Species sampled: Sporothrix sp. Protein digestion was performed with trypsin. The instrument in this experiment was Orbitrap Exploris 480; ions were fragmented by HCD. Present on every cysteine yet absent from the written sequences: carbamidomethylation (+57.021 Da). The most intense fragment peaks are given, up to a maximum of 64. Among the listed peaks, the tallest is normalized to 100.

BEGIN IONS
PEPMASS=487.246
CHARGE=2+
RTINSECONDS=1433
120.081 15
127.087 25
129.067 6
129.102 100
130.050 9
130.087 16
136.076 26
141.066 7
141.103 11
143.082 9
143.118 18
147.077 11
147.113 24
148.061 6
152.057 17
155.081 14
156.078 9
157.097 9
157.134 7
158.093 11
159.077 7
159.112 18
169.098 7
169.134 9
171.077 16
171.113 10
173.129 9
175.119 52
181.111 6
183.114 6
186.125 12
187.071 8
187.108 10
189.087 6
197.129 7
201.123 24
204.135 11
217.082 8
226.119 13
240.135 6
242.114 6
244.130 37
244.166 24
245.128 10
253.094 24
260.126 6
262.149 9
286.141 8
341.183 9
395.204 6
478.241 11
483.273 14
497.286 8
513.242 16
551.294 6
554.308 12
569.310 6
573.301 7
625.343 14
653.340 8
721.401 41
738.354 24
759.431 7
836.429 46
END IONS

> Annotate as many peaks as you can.
136.076 = Imm-Y, 158.093 = y1-NH3, 175.119 = y1, 253.094 = b2, 286.141 = internal DGI, 478.241 = p-H2O^2, 551.294 = y4, 721.401 = y6, 836.429 = y7

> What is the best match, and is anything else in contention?
HDGIYNVR
Estimated probability: 98%
Could also be: none

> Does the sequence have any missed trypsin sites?
Zero missed sites.

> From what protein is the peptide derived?
Nitrate reductase [NADPH] (SEUCBS140593_010600, A0ABP0D1T3, Sporothrix eucalyptigena), residues 619 to 626 (other genes whose proteins hold it: 1).

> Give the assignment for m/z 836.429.
The peak at m/z 836.429 belongs to y7, i.e. the last 7 residues (DGIYNVR), charge 1+.